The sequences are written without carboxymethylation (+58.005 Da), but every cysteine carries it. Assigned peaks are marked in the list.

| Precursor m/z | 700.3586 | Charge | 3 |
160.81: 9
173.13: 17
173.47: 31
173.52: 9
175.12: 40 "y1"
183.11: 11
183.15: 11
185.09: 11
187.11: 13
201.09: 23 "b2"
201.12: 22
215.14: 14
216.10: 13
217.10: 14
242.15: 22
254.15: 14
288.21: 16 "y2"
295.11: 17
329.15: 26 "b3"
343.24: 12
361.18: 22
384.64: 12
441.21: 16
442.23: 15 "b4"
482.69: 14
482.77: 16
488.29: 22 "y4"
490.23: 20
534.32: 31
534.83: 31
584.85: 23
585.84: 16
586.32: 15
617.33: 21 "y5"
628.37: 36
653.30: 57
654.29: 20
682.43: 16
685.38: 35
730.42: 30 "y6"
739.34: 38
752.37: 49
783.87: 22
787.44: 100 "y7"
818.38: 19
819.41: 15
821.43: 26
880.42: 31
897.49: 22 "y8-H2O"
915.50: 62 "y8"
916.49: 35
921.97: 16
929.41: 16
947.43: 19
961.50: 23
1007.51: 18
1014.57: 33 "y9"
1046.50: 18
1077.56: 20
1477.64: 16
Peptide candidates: {"AEQLLDSQAEVQGLEAEIR": "99%"}
Mods: none
Elemental formula: C88H147N25O34
Monoisotopic mass: 2098.0542 Da
Precursor error: -0.1 ppm
Species: Mus musculus
Neutral mass: 2098.054 Da

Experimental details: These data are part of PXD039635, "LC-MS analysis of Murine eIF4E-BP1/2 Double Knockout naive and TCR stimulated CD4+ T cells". Source species: Mus musculus. Proteolytic enzyme: trypsin. Mass spectrometer used: Orbitrap Fusion.